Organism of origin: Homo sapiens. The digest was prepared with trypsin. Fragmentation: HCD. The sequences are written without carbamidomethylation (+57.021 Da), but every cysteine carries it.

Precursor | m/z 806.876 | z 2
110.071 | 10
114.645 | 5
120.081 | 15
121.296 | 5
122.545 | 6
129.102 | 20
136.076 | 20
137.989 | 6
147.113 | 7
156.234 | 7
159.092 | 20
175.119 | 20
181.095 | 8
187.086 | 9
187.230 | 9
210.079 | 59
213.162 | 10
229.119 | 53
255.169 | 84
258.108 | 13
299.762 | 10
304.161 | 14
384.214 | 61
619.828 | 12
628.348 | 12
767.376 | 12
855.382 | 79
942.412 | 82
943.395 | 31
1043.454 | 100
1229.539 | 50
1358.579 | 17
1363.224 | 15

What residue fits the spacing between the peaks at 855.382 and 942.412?
Gap: 87.030 | Match: serine (S) | Residue mass: 87.032

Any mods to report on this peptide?
Yes, the peptide carries acetylation on the N-terminus.

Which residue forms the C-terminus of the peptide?
The residue is arginine (R).

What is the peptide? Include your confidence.
1) (+42.01)-LVEWTSPGHMEER - 99%

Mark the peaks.
1043.45 y9
255.17 b2
942.41 y8
855.38 y7
384.21 b3
229.12 internal VE
1229.54 y10
175.12 y1
159.09 imm. W
1358.58 y11
304.16 y2
110.07 imm. H

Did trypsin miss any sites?
The peptide contains none.